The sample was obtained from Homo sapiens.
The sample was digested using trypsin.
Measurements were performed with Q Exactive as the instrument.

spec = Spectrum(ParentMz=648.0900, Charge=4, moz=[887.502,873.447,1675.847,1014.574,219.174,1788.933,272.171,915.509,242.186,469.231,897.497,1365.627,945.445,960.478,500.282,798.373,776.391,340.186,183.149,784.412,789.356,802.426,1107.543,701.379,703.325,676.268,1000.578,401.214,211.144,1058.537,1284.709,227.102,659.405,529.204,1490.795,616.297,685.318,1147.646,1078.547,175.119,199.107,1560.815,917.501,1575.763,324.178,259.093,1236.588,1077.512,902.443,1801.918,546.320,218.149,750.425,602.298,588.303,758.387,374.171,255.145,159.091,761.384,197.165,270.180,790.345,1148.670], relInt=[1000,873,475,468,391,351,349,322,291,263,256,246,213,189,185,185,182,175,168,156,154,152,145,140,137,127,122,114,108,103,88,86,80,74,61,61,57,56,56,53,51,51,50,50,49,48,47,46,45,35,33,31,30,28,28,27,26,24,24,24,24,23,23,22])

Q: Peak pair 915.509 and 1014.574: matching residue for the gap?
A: The difference is 99.065, which corresponds to valine (V), residue mass 99.068.

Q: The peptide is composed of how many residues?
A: Length: 22 residues.

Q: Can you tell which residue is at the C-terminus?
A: That is arginine (R).

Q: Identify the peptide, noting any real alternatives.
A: FFLHGVTLVPIEEFSPEFVEPR (prob. 0.99)

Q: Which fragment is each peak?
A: y1 at 175.119, int PI-CO at 183.149, int PE-CO at 199.107, int PI at 211.144, int PE at 227.102, y2-NH3 at 255.145, int EE at 259.093, y2 at 272.171, y5^2+ at 324.178, int PIE at 340.186, int PEF at 374.171, y3 at 401.214, int PIEE at 469.231, y4 at 500.282, int PIEEF at 616.297, b6 at 701.379, int PIEEFS at 703.325, y6-H2O at 758.387, y6 at 776.391, b7-H2O at 784.412, b7 at 802.426, y7 at 873.447, b8-H2O at 897.497, b8 at 915.509, y8 at 960.478, b9 at 1014.574, y9 at 1107.543, y10 at 1236.588, y11 at 1365.627, y13 at 1575.763

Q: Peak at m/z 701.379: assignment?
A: The annotation at m/z 701.379 is b6, which stands for the first 6 residues (FFLHGV), charge 1+.

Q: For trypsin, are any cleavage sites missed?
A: Missed sites: 0.

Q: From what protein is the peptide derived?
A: Laminin subunit alpha-5 (LAMA5, O15230), residues 1182 to 1203.

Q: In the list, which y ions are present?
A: y1, y2, y3, y4, y5, y6, y7, y8, y9, y10, y11 and y13.